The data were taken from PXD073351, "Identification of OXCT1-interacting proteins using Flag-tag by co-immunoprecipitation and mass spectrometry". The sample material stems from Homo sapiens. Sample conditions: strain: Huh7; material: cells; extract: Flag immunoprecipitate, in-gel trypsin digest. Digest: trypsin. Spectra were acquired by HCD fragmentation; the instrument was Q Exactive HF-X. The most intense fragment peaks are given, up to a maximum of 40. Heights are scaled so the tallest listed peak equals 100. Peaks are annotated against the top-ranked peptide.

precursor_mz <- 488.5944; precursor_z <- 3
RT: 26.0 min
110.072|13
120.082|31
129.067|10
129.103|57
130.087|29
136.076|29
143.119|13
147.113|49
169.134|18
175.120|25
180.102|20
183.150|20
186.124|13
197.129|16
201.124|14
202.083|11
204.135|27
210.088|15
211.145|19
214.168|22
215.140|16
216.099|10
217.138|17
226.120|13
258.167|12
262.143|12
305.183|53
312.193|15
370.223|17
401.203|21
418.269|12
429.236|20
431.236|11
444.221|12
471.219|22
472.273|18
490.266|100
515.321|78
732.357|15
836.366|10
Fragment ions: y1-H2O 129.10, y1-NH3 130.09, a1 143.12, y1 147.11, y2-H2O 186.12, y4-NH3^2 201.12, y2 204.14, y5^2 258.17, y3 305.18, int(TLP) 312.19, y4 418.27, y5 515.32, b6 836.37
Putative peptide: [Carbamidomethyl]-IM[Oxidation]EKC[Carbamidomethyl]TLPLTGK, probability 45%; IM[Oxidation]EK[Carbamidomethyl]C[Carbamidomethyl]TLPLTGK, probability 20%; IM[Oxidation]E[Carbamidomethyl]KC[Carbamidomethyl]TLPLTGK, probability 5%
The doubt is over which residue is modified.